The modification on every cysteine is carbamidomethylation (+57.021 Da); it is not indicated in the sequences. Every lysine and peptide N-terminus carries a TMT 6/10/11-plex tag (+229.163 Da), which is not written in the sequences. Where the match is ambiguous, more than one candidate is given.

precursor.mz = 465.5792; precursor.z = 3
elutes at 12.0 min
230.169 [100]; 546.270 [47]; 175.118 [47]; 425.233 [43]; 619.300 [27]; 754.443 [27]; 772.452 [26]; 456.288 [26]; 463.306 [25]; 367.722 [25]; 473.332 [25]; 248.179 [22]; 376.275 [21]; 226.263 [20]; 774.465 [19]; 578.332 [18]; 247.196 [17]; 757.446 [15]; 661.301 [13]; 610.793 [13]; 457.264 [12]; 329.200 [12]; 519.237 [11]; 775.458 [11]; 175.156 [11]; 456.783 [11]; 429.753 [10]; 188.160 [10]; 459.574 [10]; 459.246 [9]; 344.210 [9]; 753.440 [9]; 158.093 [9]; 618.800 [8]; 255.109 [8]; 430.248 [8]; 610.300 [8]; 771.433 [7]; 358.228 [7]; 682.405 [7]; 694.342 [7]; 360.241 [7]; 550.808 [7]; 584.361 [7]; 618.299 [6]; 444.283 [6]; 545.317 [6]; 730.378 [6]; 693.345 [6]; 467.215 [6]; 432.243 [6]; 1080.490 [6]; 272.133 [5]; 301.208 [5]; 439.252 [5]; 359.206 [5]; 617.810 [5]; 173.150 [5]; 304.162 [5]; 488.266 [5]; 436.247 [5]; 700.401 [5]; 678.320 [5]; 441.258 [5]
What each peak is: 376.275 y1+ +K, 463.306 y2+ +S, 578.332 y3+ +D, 367.722 y4++ +R, 425.233 y5++ +D, 344.210 b1+ +N, 546.270 b3+ +SD, 661.301 b4+ +D, 359.206 y4-NH3++, 459.574 p-H2O+++, 230.169 tag ion
Best hit: NSDDRDSK (prob. 99%)
PTMs: only the fixed ones
Monoisotopic mass: 1393.7203 Da
Share of listed intensity explained: 35%
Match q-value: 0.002
Neutral mass: 1393.716 Da
Residues the ladder does not order: S2-D3

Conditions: Organism of origin: Homo sapiens. Sample details: strain: SaOS-2; material: osteosarcoma cells; tmt mix: MST4 overexpression and empty vector control, three replicates each. The proteins underwent trypsin digestion. MS2 spectra: HCD, acquired on Orbitrap Fusion.